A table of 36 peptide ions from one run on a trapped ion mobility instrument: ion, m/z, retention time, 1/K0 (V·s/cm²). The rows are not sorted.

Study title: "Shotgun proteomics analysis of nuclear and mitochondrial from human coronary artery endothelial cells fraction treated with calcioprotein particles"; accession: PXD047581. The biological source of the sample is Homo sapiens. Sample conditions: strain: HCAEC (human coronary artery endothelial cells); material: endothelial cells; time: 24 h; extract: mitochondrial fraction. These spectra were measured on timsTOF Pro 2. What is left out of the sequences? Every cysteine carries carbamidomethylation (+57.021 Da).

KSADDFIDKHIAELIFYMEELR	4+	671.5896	51.8	0.897
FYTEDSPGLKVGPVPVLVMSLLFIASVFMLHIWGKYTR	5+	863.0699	54.7	1.081
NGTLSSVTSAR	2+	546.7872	11.9	0.851
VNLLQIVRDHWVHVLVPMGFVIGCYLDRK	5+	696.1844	52.5	0.956
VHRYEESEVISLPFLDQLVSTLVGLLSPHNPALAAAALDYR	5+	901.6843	54.6	1.147
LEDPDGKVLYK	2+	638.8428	15.6	0.916
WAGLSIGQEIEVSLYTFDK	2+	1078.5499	52.0	1.219
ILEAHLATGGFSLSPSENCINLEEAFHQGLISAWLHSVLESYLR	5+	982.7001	53.4	1.168
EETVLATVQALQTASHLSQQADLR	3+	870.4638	44.7	1.099
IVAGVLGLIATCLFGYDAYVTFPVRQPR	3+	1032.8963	54.4	1.239
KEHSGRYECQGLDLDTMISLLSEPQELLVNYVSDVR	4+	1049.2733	53.2	1.048
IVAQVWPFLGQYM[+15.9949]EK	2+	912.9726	45.7	1.104
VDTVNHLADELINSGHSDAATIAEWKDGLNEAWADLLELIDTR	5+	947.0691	54.3	0.951
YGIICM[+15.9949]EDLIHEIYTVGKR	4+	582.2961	41.4	0.836
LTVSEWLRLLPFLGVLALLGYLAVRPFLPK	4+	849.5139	54.8	1.061
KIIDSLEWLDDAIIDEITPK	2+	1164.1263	53.2	1.278
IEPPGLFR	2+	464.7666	28.6	0.790
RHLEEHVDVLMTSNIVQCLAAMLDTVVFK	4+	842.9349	54.3	0.922
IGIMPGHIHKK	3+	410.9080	8.9	0.721
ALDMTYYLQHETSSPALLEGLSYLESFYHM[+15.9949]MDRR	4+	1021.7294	52.4	1.159
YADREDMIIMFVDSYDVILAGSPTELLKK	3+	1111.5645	52.7	1.251
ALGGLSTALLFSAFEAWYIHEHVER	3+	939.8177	52.4	1.166
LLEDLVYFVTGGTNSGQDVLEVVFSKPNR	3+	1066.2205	53.3	1.256
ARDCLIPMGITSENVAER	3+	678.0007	32.1	0.861
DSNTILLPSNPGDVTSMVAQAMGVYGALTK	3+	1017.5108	54.2	1.214
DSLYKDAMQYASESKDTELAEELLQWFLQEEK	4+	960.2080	53.5	1.145
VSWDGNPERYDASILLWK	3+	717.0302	42.7	0.965
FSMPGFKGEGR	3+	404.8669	21.6	0.741
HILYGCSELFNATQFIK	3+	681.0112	42.4	0.939
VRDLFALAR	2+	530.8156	25.6	0.865
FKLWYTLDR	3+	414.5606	34.3	0.771
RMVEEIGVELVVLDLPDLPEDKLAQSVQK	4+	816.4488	50.3	1.055
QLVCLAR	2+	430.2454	17.1	0.778
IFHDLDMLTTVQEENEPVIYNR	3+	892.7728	42.0	0.976
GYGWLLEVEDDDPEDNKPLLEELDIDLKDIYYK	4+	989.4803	52.2	1.115
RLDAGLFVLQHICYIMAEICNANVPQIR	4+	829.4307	53.2	1.049